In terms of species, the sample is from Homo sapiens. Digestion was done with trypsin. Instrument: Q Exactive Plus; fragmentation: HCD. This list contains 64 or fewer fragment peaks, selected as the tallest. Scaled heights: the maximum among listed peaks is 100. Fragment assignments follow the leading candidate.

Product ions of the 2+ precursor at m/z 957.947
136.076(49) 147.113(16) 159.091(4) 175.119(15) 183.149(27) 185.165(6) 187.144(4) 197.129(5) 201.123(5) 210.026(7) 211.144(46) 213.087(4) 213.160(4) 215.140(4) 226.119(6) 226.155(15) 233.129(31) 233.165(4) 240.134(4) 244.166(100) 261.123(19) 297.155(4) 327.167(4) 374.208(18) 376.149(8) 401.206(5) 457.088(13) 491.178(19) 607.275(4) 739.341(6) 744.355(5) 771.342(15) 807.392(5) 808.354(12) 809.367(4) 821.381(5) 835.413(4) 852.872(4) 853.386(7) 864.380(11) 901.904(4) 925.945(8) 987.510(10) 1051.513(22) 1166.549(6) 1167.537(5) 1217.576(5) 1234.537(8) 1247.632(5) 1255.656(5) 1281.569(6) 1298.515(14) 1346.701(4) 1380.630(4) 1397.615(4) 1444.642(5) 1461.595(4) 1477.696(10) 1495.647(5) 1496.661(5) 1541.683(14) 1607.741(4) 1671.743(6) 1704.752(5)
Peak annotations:
mz,ion
136.076,immonium Y
147.113,y(1)
183.149,a(2)
201.123,int(SL)
211.144,b(2)
213.087,int(DP)
226.155,y(2)-H2O
233.129,int(PY-CO)
244.166,y(2)
261.123,int(PY)
374.208,b(3)
376.149,int(PYD)
491.178,int(PYDD)
607.275,y(5)
739.341,y(13)-CH4SO 2+
771.342,y(13) 2+
807.392,y(7)
852.872,y(14) 2+
864.380,b(7)
925.945,parent-CH4SO 2+
987.510,y(9)-CH4SO
1051.513,y(9)
1166.549,y(10)
1217.576,y(11)-CH4SO
1281.569,y(11)
1380.630,y(12)-CH4SO
1444.642,y(12)
1541.683,y(13)
1704.752,y(14)
Top candidate: LPYPYDDPFSLM(+15.99)TDPK
ID confidence: near certain
Elemental formula: C89H127N17O28S
Monoisotopic mass: 1913.8757 Da
Bonds covered: 10 of 15
Taxon: Homo sapiens
Neutral mass: 1913.879 Da
Order not shown by the fragments: L1-P2, P8-F9, S10-L11, M12-D14